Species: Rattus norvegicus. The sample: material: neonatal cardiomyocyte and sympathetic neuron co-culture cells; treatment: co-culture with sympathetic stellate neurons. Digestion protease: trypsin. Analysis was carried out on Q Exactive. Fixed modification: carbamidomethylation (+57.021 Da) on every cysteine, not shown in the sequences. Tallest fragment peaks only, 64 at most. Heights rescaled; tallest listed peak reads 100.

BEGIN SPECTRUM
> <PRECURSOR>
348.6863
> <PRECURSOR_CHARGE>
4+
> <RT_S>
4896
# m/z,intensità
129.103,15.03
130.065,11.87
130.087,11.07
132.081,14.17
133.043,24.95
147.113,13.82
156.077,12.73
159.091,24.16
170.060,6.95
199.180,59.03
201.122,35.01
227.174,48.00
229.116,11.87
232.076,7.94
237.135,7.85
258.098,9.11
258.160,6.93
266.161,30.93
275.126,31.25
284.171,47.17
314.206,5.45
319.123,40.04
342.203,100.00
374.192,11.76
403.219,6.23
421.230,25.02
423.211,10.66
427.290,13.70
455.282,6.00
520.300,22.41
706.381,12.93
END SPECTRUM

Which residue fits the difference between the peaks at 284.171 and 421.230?
The spacing of 137.059 matches histidine (H), whose residue mass is 137.059.

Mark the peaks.
147.113 y1
284.171 y2
421.230 y3
520.300 y4
706.381 y5
227.174 b2
342.203 b3
455.282 b4
129.103 y1-H2O
130.087 y1-NH3
266.161 y2-H2O
403.219 y3-H2O
199.180 a2
314.206 a3
427.290 a4
201.122 internal-LD-CO
229.116 internal-LD
232.076 internal-AC
237.135 internal-VH
275.126 internal-HH
374.192 internal-VHH
423.211 internal-WVH
133.043 immonium C(cam)
159.091 immonium W

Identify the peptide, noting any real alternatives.
LLDIACWVHHK 99%

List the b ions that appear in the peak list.
b2, b3 and b4.

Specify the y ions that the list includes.
y1, y2, y3, y4 and y5.

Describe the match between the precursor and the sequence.
The calculated m/z comes out at 348.6868, for an error of -1.3 ppm.

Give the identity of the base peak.
mz=342.203; ion=b3; description=the first 3 residues (LLD), charge 1+